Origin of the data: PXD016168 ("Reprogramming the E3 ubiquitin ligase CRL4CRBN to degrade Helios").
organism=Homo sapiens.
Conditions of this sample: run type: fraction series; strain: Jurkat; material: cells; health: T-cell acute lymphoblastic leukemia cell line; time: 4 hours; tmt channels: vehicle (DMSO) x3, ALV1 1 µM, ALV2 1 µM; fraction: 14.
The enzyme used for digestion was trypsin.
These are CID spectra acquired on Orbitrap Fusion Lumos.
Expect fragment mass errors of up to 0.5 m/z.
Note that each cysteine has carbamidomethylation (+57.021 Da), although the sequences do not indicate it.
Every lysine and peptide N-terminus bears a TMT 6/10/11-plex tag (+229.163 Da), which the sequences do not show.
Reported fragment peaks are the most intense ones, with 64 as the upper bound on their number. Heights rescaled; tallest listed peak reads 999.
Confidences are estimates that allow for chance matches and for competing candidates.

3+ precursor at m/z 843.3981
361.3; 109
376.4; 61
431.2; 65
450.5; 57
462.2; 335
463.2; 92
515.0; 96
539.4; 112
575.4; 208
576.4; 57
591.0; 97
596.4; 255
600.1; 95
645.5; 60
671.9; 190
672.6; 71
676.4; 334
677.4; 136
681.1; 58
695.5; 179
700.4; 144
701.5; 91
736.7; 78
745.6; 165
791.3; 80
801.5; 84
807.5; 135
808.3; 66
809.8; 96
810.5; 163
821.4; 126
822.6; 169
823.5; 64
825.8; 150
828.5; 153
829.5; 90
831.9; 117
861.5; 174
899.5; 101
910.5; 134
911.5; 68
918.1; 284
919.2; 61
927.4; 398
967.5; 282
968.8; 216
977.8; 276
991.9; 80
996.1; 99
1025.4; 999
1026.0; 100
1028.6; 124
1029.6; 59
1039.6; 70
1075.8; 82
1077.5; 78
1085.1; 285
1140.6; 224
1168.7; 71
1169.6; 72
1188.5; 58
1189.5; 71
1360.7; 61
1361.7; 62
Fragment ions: 361.3: y3, 462.2: y4, 575.4: y5, 676.4: y6, 910.5: y8, 1039.6: y9, 431.2: b2, 700.4: b5, 828.5: b6, 899.5: b7, 1028.6: b8, 515.0: b8++, 1188.5: b9, 645.5: b10++, 1360.7: b11, 681.1: b11++, 745.6: b12++, 809.8: b13++, 927.4: b15++, 977.8: b16++, 821.4: y7-H2O, 671.9: b11-H2O++, 918.1: b15-H2O++, 1025.4: b17-H2O++, 463.2: y4 isotope, 576.4: y5 isotope, 677.4: y6 isotope, 829.5: b6 isotope, 911.5: y8 isotope, 1029.6: b8 isotope, 1361.7: b11 isotope
Sequence: SNPTAQAECTAEEAYTLTEGR - near certain
Calculated monoisotopic mass: 2527.1700 Da
Share of listed intensity explained: 56%
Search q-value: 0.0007
Observed mass: 2527.172 Da
Peptide ends: one end was not made by the enzyme
Stretches of unproven order: S1-N2, P3-A5, A14-Y15, E19-R21